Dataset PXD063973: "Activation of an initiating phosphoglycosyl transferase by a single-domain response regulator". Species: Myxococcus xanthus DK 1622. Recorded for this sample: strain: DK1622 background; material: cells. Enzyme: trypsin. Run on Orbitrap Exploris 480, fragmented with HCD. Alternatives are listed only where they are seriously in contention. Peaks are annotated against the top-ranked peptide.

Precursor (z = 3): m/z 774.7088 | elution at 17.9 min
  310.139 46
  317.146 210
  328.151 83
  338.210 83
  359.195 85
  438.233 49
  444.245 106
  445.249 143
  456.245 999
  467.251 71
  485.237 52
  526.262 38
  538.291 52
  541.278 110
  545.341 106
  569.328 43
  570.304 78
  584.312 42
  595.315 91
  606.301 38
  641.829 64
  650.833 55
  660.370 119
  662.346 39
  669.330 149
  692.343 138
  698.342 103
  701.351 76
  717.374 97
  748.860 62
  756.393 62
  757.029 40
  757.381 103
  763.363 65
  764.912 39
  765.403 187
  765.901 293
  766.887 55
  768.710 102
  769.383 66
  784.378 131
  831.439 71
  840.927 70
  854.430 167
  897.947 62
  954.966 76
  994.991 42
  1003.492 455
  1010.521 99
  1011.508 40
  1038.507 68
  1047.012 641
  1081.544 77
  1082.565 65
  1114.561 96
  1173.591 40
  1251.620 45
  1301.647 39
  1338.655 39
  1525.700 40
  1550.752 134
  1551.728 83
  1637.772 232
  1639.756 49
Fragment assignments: 359.195 [y3 +PDK]; 456.245 [y4 +P]; 569.328 [y5 +I]; 1114.561 [y11]; 1251.620 [y12 +H]; 1338.655 [y13 +S]; 748.860 [y15²⁺ +SA]; 784.378 [y16²⁺ +A]; 840.927 [y17²⁺ +L]; 897.947 [y18²⁺ +N]; 954.966 [y19²⁺ +N]; 1003.492 [y20²⁺ +P]; 669.330 [y20³⁺]; 1047.012 [y21²⁺ +S]; 698.342 [y21³⁺]; 317.146 [b3 +TQS]; 1551.728 [b16]; 438.233 [y4-H2O]; 485.237 [y9-NH3²⁺]; 1550.752 [y16-NH3]; 994.991 [y20-NH3²⁺]; 1038.507 [y21-NH3²⁺]; 768.710 [prec-H2O³⁺]; 310.139 [PPD internal]
Best match: TQSPNNLASASHGANTAMIPPDK
Estimated probability: 99%
Other candidates: none
Chemical formula: C96H156N30O35S
Share of listed intensity explained: 53%
Source protein: Uncharacterized protein (MXAN_5626, Q1D0Q8)
Protein positions: 246-268
Precursor neutral mass: 2321.105 Da
Stretches of unproven order: T1-Q2, S9-A10, G13-T16, A17-M18, P21-K23